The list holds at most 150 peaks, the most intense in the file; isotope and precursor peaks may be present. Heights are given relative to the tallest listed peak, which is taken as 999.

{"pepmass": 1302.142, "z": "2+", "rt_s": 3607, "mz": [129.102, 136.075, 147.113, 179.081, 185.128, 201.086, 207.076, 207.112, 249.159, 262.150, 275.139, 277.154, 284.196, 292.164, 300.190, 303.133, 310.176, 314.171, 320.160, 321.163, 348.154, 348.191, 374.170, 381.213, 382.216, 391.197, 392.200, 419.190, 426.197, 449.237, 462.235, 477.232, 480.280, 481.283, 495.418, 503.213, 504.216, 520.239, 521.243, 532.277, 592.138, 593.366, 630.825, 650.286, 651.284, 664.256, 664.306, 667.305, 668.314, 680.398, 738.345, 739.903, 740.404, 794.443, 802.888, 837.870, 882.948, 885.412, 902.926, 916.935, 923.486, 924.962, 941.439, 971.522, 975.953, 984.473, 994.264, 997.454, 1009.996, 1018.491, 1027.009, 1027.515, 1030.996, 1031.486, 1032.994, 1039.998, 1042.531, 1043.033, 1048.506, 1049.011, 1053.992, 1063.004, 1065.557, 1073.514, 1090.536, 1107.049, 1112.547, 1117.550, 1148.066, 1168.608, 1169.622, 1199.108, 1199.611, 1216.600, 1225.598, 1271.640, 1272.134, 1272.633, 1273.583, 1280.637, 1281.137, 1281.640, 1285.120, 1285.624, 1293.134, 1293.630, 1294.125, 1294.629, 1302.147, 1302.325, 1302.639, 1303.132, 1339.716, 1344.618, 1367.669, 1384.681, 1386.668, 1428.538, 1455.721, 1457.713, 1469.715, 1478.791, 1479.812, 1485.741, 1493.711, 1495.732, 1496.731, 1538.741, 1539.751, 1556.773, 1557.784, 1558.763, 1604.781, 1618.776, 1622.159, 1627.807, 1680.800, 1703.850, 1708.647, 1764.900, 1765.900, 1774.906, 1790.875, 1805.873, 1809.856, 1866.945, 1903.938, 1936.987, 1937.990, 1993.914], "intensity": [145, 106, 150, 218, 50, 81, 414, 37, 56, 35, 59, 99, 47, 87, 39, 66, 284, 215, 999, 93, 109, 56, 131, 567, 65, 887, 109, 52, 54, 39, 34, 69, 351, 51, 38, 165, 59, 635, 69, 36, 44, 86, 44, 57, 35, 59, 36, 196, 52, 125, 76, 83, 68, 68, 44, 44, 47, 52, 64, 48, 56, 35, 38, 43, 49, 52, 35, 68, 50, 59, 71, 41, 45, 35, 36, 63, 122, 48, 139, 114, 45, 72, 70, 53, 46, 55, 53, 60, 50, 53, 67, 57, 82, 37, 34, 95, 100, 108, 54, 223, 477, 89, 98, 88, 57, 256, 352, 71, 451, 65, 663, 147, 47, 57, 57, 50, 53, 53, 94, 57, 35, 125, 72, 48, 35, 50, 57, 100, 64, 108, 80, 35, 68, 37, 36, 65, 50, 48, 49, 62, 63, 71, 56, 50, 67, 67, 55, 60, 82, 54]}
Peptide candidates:
1. [+43.0058]-YLAEFATGNDRKEAAENSLVAYK	99%
PTMs: carbamylation on the N-terminus
Molecular formula: C114H175N31O39
Calculated mass: 2602.2663 Da
Bond coverage: 17 of 22
Source protein: 14-3-3 protein epsilon (YWHAE, P62258)
Location: 131-153
Protein's organism: Homo sapiens
Observed mass: 2602.269 Da
Stretches of unproven order: G8-D10, R11-E13
Peak labels: 129.10 -> y1-H2O, 136.08 -> Imm-Y, 147.11 -> y1, 179.08 -> a1, 185.13 -> internal LA, 201.09 -> internal AE, 207.08 -> b1, 284.20 -> internal LVA, 292.16 -> a2, 300.19 -> internal SLV, 310.18 -> y2, 314.17 -> internal LAE, 320.16 -> b2, 321.16 -> b2 M+1, 348.15 -> internal AEF, 381.21 -> y3, 382.22 -> y3 M+1, 391.20 -> b3, 392.20 -> b3 M+1, 419.19 -> internal AEFA, 480.28 -> y4, 481.28 -> y4 M+1, 520.24 -> b4, 521.24 -> b4 M+1, 593.37 -> y5, 667.31 -> b5, 668.31 -> b5 M+1, 680.40 -> y6, 738.35 -> b6, 739.90 -> y13 2+, 740.40 -> y13 2+ M+1, 794.44 -> y7, 882.95 -> y16 2+, 923.49 -> y8, 924.96 -> y17-NH3 2+, 997.45 -> b18-NH3 2+, 1042.53 -> y19 2+, 1043.03 -> y19 2+ M+1, 1053.99 -> b19-NH3 2+, 1065.56 -> y10, 1107.05 -> y20 2+, 1199.11 -> y22 2+, 1199.61 -> y22 2+ M+1, 1293.13 -> precursor-H2O 2+, 1293.63 -> precursor-NH3 2+, 1294.13 -> precursor-NH3 2+ M+1, 1294.63 -> precursor-NH3 2+ M+2, 1302.15 -> precursor 2+, 1302.64 -> precursor 2+ M+1, 1303.13 -> precursor 2+ M+2, 1478.79 -> y13, 1538.74 -> b13, 1539.75 -> b13 M+1, 1680.80 -> b15, 1764.90 -> y16, 1765.90 -> y16 M+1, 1809.86 -> b16, 1936.99 -> y18, 1937.99 -> y18 M+1, 1993.91 -> b18-NH3

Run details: The sample was obtained from Homo sapiens. Enzymatic digestion was performed using trypsin. Ions fragmented via HCD.